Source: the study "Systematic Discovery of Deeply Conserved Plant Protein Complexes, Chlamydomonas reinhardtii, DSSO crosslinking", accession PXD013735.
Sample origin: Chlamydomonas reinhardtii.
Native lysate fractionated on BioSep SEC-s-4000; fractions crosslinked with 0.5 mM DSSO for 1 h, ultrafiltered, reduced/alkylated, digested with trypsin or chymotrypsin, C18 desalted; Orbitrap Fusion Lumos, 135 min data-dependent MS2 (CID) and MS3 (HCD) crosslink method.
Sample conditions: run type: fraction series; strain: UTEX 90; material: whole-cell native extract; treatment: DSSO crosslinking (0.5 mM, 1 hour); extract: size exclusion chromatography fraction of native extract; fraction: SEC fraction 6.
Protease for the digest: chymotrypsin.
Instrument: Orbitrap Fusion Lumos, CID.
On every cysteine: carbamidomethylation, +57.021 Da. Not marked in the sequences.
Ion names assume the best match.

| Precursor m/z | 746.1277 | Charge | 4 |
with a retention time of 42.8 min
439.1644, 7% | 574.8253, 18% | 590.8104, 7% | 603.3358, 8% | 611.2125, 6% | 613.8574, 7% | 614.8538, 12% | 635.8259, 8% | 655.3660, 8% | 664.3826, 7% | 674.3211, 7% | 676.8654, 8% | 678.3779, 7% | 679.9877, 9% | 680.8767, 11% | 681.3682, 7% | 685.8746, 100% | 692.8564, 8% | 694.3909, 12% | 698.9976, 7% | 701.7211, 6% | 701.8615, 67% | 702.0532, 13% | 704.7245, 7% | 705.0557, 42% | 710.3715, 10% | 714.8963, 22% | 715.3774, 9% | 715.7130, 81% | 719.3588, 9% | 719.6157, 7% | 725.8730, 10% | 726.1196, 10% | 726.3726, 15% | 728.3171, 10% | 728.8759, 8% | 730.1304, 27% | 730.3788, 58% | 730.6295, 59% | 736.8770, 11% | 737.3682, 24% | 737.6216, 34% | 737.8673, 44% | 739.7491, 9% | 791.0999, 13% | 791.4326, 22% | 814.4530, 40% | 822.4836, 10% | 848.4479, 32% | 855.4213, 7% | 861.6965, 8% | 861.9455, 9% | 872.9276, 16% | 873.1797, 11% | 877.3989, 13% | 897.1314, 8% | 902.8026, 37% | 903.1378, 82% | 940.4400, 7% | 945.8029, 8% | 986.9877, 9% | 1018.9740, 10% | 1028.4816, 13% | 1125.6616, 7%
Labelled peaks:
- b3, 439.1644
- b5, 611.2125
- y12++, 614.8538
- prec-CH4SO++++, 730.1304
- prec-CH4SO++++ iso1, 730.3788
- prec-CH4SO++++ iso2, 730.6295
- y23+++, 791.0999
- y23+++ iso1, 791.4326
- y8, 814.4530
- y25+++, 848.4479
- b16++, 877.3989
- y26+++, 902.8026
- y26+++ iso1, 903.1378
- b27+++, 945.8029
- b19-H2O++, 1018.9740
Sequence: M[Oxidation]QYGDNFGTKRAGVPDLSTLPSNRAAAK
Assignment confidence: possible
Precursor neutral mass: 2980.482 Da